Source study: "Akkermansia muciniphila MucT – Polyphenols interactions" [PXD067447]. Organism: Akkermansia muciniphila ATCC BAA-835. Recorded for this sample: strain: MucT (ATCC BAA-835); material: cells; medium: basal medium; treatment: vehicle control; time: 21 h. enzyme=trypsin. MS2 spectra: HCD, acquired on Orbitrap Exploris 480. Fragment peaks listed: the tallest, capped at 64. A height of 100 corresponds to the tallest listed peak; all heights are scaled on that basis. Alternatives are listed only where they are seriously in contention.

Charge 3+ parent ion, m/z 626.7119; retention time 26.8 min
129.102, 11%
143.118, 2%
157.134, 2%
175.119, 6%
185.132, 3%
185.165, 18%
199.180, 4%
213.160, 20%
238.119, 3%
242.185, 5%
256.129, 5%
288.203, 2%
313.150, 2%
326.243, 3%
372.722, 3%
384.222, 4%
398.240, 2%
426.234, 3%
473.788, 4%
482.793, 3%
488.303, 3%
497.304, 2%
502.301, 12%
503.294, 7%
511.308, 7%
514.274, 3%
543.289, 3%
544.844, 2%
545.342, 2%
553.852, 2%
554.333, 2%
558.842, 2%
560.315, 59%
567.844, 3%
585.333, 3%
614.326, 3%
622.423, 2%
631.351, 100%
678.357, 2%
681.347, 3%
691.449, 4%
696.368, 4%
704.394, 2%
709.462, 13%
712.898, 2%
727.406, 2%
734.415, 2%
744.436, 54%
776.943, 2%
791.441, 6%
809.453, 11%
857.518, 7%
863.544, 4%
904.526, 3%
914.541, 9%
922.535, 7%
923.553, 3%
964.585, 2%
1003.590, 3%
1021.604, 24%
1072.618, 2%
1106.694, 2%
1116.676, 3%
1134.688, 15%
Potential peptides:
1. VLLKPASPGTGLIAGNTIR 99%
Modified residues: none; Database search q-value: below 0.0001; From protein: Small ribosomal subunit protein uS5 (rpsE, B2UQM7); Organism: Akkermansia muciniphila; Neutral mass: 1877.114 Da; Residues whose order the peaks leave open: V1-L2, P5-A6, N16-T17
Labelled peaks: 175.119 (y1), 185.165 (a2), 213.160 (b2), 238.119 (PAS-H2O internal), 242.185 (LK internal), 256.129 (PAS internal), 288.203 (y2), 313.150 (ASPG internal), 326.243 (b3), 372.722 (y7++), 384.222 (KPAS internal), 426.234 (PGTGL internal), 473.788 (b10-H2O++), 482.793 (b10++), 502.301 (b11-H2O++), 503.294 (y4), 511.308 (b11++), 543.289 (y5-NH3), 558.842 (b12-H2O++), 560.315 (y5), 567.844 (b12++), 585.333 (y12++), 614.326 (y6-NH3), 622.423 (b6), 631.351 (y6), 691.449 (b7-H2O), 709.462 (b7), 712.898 (y15++), 727.406 (y7-NH3), 744.436 (y7), 776.943 (y16++), 857.518 (y8), 863.544 (b9), 914.541 (y9), 964.585 (b10), 1003.590 (b11-H2O), 1021.604 (b11), 1072.618 (y11), 1106.694 (a12), 1116.676 (b12-H2O), 1134.688 (b12)